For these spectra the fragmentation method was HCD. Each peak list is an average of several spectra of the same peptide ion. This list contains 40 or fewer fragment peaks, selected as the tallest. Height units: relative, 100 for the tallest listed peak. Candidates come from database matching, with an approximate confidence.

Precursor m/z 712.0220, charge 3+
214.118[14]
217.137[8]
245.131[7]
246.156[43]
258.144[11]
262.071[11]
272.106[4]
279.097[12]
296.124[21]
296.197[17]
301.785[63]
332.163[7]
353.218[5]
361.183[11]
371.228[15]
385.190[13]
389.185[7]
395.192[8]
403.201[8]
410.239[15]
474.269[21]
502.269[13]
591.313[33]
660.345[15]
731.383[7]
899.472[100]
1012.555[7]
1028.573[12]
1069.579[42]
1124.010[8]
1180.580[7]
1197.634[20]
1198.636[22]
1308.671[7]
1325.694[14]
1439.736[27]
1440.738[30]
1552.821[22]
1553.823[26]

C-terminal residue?
Arginine [R].

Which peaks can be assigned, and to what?
246.156,y(2)
361.183,y(3)
474.269,y(4)
660.345,y(5)
731.383,y(6)
899.472,y(8)
1012.555,y(9)
1069.579,y(10)
1197.634,y(11)
1325.694,y(12)
1439.736,y(13)
1552.821,y(14)
245.131,b(2)
1308.671,y(12)-NH3
385.190,b(4)-H3PO4
217.137,a(2)
353.218,int. LPAA
1198.636,y(11) 13C
1440.738,y(13) 13C
1553.823,y(14) 13C

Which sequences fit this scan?
LMS(ph)AVLNQQGLPAAWLDAR - 99%

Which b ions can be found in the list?
b2.

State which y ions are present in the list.
y2, y3, y4, y5, y6, y8, y9, y10, y11, y12, y13 and y14.

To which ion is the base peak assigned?
m/z: 899.472 | Ion: y(8) | Description: the last 8 residues (PAAWLDAR), charge 1+